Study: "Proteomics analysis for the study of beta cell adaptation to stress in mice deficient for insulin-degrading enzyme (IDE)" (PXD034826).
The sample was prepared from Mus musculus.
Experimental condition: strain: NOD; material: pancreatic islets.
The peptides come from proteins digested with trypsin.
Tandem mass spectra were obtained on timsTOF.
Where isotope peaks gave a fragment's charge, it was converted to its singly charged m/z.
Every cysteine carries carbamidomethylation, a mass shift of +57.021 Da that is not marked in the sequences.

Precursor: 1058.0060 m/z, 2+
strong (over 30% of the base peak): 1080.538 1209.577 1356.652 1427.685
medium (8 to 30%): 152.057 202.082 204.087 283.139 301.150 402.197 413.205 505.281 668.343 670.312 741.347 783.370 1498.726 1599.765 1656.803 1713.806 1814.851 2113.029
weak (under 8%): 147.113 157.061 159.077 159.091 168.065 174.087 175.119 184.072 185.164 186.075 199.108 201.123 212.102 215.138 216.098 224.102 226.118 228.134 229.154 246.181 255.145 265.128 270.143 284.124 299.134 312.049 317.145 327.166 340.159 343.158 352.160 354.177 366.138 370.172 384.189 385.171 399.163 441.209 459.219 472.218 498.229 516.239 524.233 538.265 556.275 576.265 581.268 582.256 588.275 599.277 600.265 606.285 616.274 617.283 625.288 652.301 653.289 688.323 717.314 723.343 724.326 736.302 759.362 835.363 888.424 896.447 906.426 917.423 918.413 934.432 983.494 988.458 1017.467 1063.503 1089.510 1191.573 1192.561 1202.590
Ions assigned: 147.11: y1 +K; 246.18: y2 +V; 505.28: y4 +CV; 668.34: y5 +Y; 783.37: y6 +D; 896.45: y7 +L; 983.49: y8 +S; 1080.54: y9 +P; 1209.58: y10 +E; 1356.65: y11 +F; 1427.69: y12 +A; 1498.73: y13 +A; 1599.77: y14 +T; 1656.80: y15 +G; 1713.81: y16 +G; 1814.85: y17 +T; 202.08: b2 +NS; 301.15: b3 +V; 402.20: b4 +T; 459.22: b5 +G; 516.24: b6 +G; 617.28: b7 +T; 688.32: b8 +A; 759.36: b9 +A; 906.43: b10 +F; 229.15: y2-NH3; 1063.50: y9-NH3; 1191.57: y10-H2O; 1192.56: y10-NH3; 184.07: b2-H2O; 283.14: b3-H2O; 284.12: b3-NH3; 384.19: b4-H2O; 385.17: b4-NH3; 441.21: b5-H2O; 498.23: b6-H2O; 599.28: b7-H2O; 600.27: b7-NH3; 670.31: b8-H2O; 741.35: b9-H2O; 888.42: b10-H2O; 1017.47: b11-H2O; 174.09: a2; 159.08: TG internal; 201.12: VT internal; 216.10: TGG internal; 317.15: TGGT internal; 413.21: PSLD internal; 576.27: PSLDY internal
Proposed peptides:
  NSVTGGTAAFEPSLDYCVVK (0.99)
Modifications: only the fixed ones; Calculated monoisotopic mass: 2113.9990 Da; Precursor error: -0.7 ppm; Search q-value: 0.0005; Taxon: Mus musculus; Precursor neutral mass: 2113.997 Da; Residues the ladder does not order: N1-S2, C17-V18